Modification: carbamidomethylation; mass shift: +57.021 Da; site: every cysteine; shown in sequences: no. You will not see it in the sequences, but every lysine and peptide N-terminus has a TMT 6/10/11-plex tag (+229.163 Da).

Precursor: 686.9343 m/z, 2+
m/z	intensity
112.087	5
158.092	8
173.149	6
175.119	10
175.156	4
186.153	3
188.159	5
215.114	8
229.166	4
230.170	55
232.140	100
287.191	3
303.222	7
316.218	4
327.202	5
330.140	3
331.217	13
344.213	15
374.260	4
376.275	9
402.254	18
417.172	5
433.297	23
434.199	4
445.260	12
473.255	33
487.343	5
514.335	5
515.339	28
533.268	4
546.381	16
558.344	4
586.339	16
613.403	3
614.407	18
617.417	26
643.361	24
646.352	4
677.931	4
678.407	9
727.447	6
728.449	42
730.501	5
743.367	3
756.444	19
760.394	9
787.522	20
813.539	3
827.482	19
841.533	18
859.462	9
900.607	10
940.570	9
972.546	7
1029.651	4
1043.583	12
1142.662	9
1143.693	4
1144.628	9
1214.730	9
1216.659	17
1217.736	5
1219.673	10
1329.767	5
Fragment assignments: 230.170 is intact tag, 316.218 is a1, 344.213 is b1, 376.275 is y1, 433.297 is y2, 445.260 is a2, 473.255 is b2, 546.381 is y3, 558.344 is a3, 586.339 is b3, 617.417 is y4, 643.361 is b4, 677.931 is precursor-H2O++, 728.449 is a5, 730.501 is y5, 756.444 is b5, 787.522 is y6, 827.482 is b6, 900.607 is y7, 940.570 is b7, 1029.651 is y8
Best match: NELGIALGK (99%)
Elemental formula: C56[13C]8H111N13[15N]2O17
Mass error: +3.6 ppm
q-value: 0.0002
Neutral mass: 1371.854 Da
Residues the ladder does not order: none

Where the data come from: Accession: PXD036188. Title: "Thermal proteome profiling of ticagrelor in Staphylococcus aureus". Sample origin: Staphylococcus aureus. Recorded for this sample: tmt mix: ticagrelor doses and temperatures (2D thermal proteome profiling). The proteins were cleaved with trypsin. Spectra were acquired on Q Exactive.